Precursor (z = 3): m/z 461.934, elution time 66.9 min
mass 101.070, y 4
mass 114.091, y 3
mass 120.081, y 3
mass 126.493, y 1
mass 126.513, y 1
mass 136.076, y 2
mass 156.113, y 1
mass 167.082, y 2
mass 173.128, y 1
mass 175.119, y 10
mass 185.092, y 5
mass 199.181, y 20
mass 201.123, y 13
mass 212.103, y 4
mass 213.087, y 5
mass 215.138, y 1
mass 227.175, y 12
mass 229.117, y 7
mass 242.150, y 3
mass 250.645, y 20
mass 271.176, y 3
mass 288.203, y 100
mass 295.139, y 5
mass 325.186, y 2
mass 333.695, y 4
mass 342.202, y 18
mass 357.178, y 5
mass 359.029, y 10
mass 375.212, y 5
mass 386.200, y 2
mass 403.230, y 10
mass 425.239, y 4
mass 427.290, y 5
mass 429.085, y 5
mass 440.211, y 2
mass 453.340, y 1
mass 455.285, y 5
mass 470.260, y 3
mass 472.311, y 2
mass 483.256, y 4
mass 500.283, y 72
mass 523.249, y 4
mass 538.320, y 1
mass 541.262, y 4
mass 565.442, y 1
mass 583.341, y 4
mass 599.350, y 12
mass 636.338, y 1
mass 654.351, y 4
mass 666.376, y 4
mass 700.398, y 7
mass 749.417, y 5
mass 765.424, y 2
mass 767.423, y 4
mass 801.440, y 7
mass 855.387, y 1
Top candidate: LLDIQTTVPDLR, probability 0.99
Modified residues: none | Explained intensity: 83% | Bonds covered: 10 of 11 | Source protein: Xaa-Pro dipeptidyl-peptidase C-terminal domain-containing protein (SMACR_02688, A0A8S9A2I5) | Residues: 17-28 | Precursor neutral mass: 1382.780 Da
Interpreted peaks:
- 175.119: y1
- 288.203: y2
- 403.230: y3
- 500.283: y4
- 250.645: y4++
- 599.350: y5
- 700.398: y6
- 801.440: y7
- 227.175: b2
- 342.202: b3
- 455.285: b4
- 583.341: b5
- 271.176: y2-NH3
- 386.200: y3-NH3
- 483.256: y4-NH3
- 666.376: b6-H2O
- 767.423: b7-H2O
- 199.181: a2
- 427.290: a4
- 173.128: internal-TV-CO
- 185.092: internal-PD-CO
- 201.123: internal-TV
- 213.087: internal-PD
- 229.117: internal-LD
- 242.150: internal-IQ
- 357.178: internal-DIQ
- 425.239: internal-VPDL
- 470.260: internal-LDIQ
- 101.070: Imm-Q

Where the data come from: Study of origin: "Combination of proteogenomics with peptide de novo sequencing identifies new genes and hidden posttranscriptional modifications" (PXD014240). Biological source: Sordaria macrospora. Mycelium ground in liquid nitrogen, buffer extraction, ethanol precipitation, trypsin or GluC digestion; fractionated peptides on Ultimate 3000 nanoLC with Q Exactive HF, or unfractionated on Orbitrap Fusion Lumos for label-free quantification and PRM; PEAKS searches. Sample conditions: strain: R19027 (wild type); genotype: wild type; genome: PRJNA391581; material: mycelium; time: 7 days; medium: BMM liquid medium; method: trypsin digestion, pH 8. Enzyme used for proteolysis: trypsin.